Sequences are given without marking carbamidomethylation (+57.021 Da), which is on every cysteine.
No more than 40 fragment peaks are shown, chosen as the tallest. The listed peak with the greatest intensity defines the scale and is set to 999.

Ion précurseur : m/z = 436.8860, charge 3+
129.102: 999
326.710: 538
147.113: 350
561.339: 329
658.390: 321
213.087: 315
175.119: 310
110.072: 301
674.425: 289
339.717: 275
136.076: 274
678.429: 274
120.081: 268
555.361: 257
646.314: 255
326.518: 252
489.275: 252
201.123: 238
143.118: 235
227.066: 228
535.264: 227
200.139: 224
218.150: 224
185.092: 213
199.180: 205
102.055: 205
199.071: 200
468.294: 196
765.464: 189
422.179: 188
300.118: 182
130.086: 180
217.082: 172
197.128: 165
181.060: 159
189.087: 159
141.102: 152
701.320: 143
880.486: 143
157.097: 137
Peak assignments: 147.113 is y1 +K | 218.150 is y2 +A | 468.294 is y4 +HI | 678.429 is y6 +PI | 339.717 is y6^2 | 765.464 is y7 +S | 880.486 is y8 +D | 489.275 is y9^2 +P | 326.518 is y9^3 | 129.102 is y1-18 | 130.086 is y1-17 | 200.139 is y2-18 | 201.123 is y2-17 | 227.066 is b2-18 | 102.055 is a1 | 217.082 is a2 | 300.118 is int(DSP) | 110.072 is immonium H
Candidates, best first:
1. EDSPDSPIHIAK, very strong
Modifications: none | Theoretical neutral mass: 1307.6357 Da | Matched intensity: 48% | Protein: Nodal modulator 1 (100118729, A0A7M7H8G7) | Taxon: Nasonia vitripennis | Observed mass: 1307.636 Da | Order not shown by the fragments: E1-S3, P7-I8, H9-I10

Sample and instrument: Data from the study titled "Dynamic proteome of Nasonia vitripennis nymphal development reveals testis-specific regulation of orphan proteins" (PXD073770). Taxonomy: Nasonia vitripennis. Tissues crushed in liquid nitrogen, lysed in PBS with 0.1% SDS and protease inhibitors; 15 µg short-run SDS-PAGE, single band in-gel reduced, alkylated, trypsin-digested; label-free nanoLC-MS/MS on Q Exactive HF. The protease used was trypsin. Mass spectrometer used: Q Exactive HF.